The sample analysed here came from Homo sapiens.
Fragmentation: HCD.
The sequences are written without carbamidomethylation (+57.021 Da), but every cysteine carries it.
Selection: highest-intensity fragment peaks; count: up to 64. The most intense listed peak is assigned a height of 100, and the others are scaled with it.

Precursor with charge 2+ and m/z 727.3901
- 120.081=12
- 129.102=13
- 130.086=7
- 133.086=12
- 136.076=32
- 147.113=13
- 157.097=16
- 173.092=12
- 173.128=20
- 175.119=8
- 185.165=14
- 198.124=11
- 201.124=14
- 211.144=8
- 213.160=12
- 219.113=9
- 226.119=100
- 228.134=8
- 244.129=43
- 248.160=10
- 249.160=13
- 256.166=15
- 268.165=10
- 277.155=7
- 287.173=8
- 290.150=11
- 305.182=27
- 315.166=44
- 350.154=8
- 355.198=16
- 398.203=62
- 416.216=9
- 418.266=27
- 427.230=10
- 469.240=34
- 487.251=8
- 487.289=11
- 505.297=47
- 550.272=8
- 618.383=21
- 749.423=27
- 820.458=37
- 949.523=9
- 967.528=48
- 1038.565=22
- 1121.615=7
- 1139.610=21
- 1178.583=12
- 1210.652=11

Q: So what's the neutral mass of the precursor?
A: The expression (m/z − 1.00728) × 2 evaluates to 1452.766 Da.

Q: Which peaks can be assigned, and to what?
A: {"y1 +K": 147.113, "y2 +T": 248.160, "y3 +G": 305.182, "y4 +L": 418.266, "y5 +S": 505.297, "y6 +L": 618.383, "y7 +M": 749.423, "y8 +A": 820.458, "y9 +F": 967.528, "y10 +A": 1038.565, "y11 +T": 1139.610, "y12 +A": 1210.652, "b2 +(+43.01)-SI": 244.129, "b3 +A": 315.166, "b4 +T": 416.216, "b5 +A": 487.251, "y1-H2O": 129.102, "y1-NH3": 130.086, "y5-H2O": 487.289, "y9-H2O": 949.523, "b2-H2O": 226.119, "b4-H2O": 398.203, "b5-H2O": 469.240, "a3": 287.173, "internal AT": 173.092, "internal LS-CO": 173.128, "internal LS": 201.124, "internal AF": 219.113, "internal AFA": 290.150, "internal FAM": 350.154, "immonium F": 120.081}

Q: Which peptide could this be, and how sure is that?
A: (+43.01)-SIATAFAMLSLGTK
Match confidence: almost certain